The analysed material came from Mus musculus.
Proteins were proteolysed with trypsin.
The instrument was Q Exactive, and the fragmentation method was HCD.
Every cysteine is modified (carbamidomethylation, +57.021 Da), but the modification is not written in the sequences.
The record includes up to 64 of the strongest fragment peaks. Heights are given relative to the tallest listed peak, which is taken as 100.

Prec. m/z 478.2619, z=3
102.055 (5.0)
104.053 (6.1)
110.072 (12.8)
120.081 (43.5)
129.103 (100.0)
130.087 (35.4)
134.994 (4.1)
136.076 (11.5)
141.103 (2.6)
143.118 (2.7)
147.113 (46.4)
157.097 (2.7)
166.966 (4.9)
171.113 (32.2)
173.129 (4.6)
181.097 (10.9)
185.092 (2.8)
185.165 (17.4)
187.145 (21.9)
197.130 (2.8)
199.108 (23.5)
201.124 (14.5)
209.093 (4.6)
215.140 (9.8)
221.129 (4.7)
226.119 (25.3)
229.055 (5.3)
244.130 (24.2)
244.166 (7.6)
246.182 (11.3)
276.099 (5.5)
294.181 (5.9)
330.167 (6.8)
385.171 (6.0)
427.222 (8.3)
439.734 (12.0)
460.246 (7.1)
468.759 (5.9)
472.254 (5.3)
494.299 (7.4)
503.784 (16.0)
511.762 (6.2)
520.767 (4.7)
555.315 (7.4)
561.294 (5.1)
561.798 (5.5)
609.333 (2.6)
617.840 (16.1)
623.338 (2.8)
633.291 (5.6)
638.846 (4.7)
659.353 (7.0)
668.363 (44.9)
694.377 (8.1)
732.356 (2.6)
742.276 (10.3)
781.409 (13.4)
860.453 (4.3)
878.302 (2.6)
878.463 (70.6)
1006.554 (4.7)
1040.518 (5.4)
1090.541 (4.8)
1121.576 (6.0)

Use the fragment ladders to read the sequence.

Precursor at m/z 478.2619 and 3+, hence neutral mass 1431.764 Da.

Start at 19.018 (water plus a proton) and follow the y series from the C-terminus:
y1 147.113: +128.095 = K
y2 246.182: +99.069 = V
y4 494.299: +248.117 = a gap, perhaps F + T
y5 623.338: +129.039 = E
y6 694.377: +71.039 = A
y7 781.409: +87.032 = S
y8 878.463: +97.054 = P
y9 1006.554: +128.091 = K
y10 1121.576: +115.022 = D
MH+ - last y ion: 311.20 = residues not identified by this step

b series, read from the N-terminus, beginning at a proton (1.007):
b2 199.108: +198.101 = a gap, perhaps P + T
b4 427.222: +228.114 = a gap, perhaps D + L/I, or E + V
b5 555.315: +128.093 = K
b ion 1040.518: +485.203 = residues not identified by this step
MH+ less water exceeds the last b ion by 374.24, corresponding to residues not identified by this step

Joining the ladders at b 199.108 and y 1121.576: 113.09 = L/I
Joining the ladders at b 1040.518 and y 494.299: 101.04 = T
Joining the ladders at b 1040.518 and y 246.182: 147.08 = F

Result: [gap 198.101]LDKPSAETFVK, incomplete where a mass is shown. L is written for L/I.

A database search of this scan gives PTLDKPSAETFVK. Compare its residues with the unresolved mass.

198.101 Da is PT, whose residues add up to 198.100.
Total: 1431.761 Da calculated, 1431.764 Da from the precursor.

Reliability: 99%
Ion assignments: imm(E) = 102.055, imm(F) = 120.081, y1-H2O = 129.103, y1-NH3 = 130.087, y1 = 147.113, internal PS-CO = 157.097, a2 = 171.113, b2-H2O = 181.097, internal PS = 185.092, internal TL-CO = 187.145, y3++ = 197.130, b2 = 199.108, internal TL = 215.140, internal DK = 244.130, y2 = 246.182, b3-H2O = 294.181, internal TLD = 330.167, internal PSAE = 385.171, b4 = 427.222, y8++ = 439.734, parent-H2O+++ = 472.254, y4 = 494.299, y9++ = 503.784, b10-H2O++ = 511.762, b10++ = 520.767, b5 = 555.315, y10++ = 561.294, y10++ M+1 = 561.798, y11-NH3++ = 609.333, y11++ = 617.840, y5 = 623.338, internal PSAETF = 633.291, y12-H2O++ = 659.353, y12++ = 668.363, y6 = 694.377, y7 = 781.409, y8-H2O = 860.453, y8 = 878.463, y9 = 1006.554, b10 = 1040.518, y10 = 1121.576